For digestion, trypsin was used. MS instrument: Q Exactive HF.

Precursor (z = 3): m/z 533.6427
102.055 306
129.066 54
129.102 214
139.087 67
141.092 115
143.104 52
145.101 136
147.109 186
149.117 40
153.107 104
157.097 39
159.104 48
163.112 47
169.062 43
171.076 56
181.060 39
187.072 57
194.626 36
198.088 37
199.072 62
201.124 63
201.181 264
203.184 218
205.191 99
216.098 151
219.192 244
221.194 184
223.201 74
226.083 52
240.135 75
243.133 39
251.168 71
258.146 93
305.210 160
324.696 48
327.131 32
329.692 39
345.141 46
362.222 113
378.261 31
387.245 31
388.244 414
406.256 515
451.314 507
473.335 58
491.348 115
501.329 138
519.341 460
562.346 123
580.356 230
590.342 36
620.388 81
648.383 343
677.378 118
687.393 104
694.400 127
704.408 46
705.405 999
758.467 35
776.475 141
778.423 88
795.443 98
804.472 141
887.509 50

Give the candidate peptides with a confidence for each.
(itraq8)-TLEGVTNEK(itraq8), 99%

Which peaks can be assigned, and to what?
y1 = 451.314 | y2 = 580.356 | y3 = 694.400 | y4 = 795.443 | b1 = 406.256 | b2 = 519.341 | b3 = 648.383 | b4 = 705.405 | b5 = 804.472 | y2-H2O = 562.346 | y3-NH3 = 677.378 | y4-NH3 = 778.423 | b2-H2O = 501.329 | b4-H2O = 687.393 | b6-H2O = 887.509 | a1 = 378.261 | a2 = 491.348 | a3 = 620.388 | a5 = 776.475 | GV-CO internal = 129.102 | GV internal = 157.097 | EG-H2O internal = 169.062 | EG internal = 187.072 | TN-H2O internal = 198.088 | TN internal = 216.098 | LE internal = 243.133 | TNE-H2O internal = 327.131 | TNE internal = 345.141 | E immonium = 102.055 | intact tag = 305.210

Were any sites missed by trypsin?
It has none.

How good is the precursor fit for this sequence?
Error -4.6 ppm vs. calculated m/z 533.6452.

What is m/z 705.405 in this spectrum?
The annotation at m/z 705.405 is b4, which stands for the first 4 residues (TLEG), charge 1+.

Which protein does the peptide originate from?
peptidylprolyl isomerase (FKBP5, A0A452EN21), residues 433 to 441.